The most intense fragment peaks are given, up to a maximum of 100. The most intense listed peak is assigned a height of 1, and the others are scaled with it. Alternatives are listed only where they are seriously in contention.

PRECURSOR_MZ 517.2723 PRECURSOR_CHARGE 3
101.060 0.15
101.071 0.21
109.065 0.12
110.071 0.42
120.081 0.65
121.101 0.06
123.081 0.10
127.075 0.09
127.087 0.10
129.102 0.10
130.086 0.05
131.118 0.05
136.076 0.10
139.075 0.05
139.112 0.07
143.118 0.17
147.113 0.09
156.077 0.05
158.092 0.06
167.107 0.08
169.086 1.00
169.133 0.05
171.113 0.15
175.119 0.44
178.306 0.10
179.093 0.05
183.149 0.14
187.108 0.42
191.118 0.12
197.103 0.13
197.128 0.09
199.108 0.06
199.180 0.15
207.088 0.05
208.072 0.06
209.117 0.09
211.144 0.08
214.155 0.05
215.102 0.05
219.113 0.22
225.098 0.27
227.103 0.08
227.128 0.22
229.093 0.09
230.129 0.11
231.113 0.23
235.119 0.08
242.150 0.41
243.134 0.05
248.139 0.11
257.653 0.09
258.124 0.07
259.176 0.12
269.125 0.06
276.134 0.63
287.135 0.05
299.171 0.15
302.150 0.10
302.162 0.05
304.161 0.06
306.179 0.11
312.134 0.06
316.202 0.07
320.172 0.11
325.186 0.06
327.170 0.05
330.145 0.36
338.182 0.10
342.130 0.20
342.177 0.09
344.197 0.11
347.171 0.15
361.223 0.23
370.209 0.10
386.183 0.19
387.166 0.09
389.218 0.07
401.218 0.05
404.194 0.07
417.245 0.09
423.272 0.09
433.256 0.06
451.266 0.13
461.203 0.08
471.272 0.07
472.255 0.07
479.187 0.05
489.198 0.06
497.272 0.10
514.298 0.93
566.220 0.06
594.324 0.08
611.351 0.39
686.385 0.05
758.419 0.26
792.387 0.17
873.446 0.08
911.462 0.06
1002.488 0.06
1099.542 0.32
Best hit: ILSHPEDFPPIER (prob. 99%)
Chemical formula: C71H108N18O21
Monoisotopic mass: 1548.7936 Da
Mass error: +0.9 ppm
Matched intensity: 36%
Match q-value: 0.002
Protein: NADH dehydrogenase [ubiquinone] 1 subunit C2 (O3P69_017206, A0AAW0TZ57)
Position in protein: 95-107
Organism: Scylla paramamosain
Precursor neutral mass: 1548.795 Da
Peptide ends: one end was not made by the enzyme
Residues the ladder does not order: I1-H4
Identified fragments:
| m/z | ion |
|---|---|
| 110.071 | Imm-H |
| 120.081 | Imm-F |
| 158.092 | y1-NH3+ |
| 175.119 | y1+ |
| 199.180 | a2+ |
| 257.653 | y4++ |
| 287.135 | y2-NH3+ |
| 304.161 | y2+ |
| 306.179 | y5++ |
| 320.172 | internal-LSH-H2O |
| 338.182 | internal-LSH |
| 342.130 | internal-PED |
| 417.245 | y3+ |
| 423.272 | a4+ |
| 433.256 | b4-H2O+ |
| 451.266 | b4+ |
| 479.187 | internal-HPED |
| 489.198 | internal-PEDF |
| 497.272 | y4-NH3+ |
| 514.298 | y4+ |
| 594.324 | y5-NH3+ |
| 611.351 | y5+ |
| 758.419 | y6+ |
| 792.387 | b7+ |
| 873.446 | y7+ |
| 1002.488 | y8+ |
| 1099.542 | y9+ |

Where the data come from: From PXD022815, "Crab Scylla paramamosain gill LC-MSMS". The material is from Scylla paramamosain. The proteins were cleaved with trypsin. Instrument used: Orbitrap Fusion Lumos. Fragmentation used: HCD.